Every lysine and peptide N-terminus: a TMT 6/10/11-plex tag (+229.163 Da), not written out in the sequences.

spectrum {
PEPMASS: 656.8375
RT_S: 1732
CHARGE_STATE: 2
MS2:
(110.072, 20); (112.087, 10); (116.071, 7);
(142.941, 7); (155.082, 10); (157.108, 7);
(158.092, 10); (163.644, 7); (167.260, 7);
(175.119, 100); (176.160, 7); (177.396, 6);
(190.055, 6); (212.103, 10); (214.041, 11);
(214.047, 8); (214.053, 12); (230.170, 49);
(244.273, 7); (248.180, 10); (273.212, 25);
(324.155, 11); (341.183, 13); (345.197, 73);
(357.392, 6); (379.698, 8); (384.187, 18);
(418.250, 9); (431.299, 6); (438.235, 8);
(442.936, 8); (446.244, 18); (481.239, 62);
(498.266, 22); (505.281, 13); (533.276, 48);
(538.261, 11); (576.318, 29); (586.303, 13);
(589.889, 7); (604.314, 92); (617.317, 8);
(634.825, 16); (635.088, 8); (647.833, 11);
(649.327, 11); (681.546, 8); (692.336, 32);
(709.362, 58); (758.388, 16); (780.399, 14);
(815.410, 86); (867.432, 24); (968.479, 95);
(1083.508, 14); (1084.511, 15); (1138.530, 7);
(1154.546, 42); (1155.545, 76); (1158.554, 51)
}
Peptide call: DTSAPGGPPER
ID confidence: 0.99
Backbone bonds with an ion: 7 of 10
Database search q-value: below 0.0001
Residues the ladder does not order: P5-G6, P8-E10
Peak labels:
112.09  R-17 immonium
155.08  int. PG
157.11  y1-18
158.09  y1-17
175.12  y1
212.10  int. PGG
230.17  cleaved tag
324.16  int. PPE
345.20  b1
384.19  y3-17
418.25  a2
446.24  b2
481.24  y4-17
498.27  y4
505.28  a3
533.28  b3
538.26  y5-17
576.32  a4
586.30  b4-18
604.31  b4
647.83  parent-18^2
692.34  y7-17
709.36  y7
758.39  b6
780.40  y8
815.41  b7
867.43  y9
968.48  y10

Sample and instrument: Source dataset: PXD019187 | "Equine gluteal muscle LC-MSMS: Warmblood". Sample: Equus caballus. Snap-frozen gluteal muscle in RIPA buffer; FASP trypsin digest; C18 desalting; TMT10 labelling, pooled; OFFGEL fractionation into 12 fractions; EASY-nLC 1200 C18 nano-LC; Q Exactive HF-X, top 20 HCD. The sample: strain: Warmblood; material: gluteus medius muscle; mixed groups: myofibrillar myopathy and control horses in one TMT10 set; extract: RIPA buffer protein extract, tryptic peptides. Enzyme used for proteolysis: trypsin.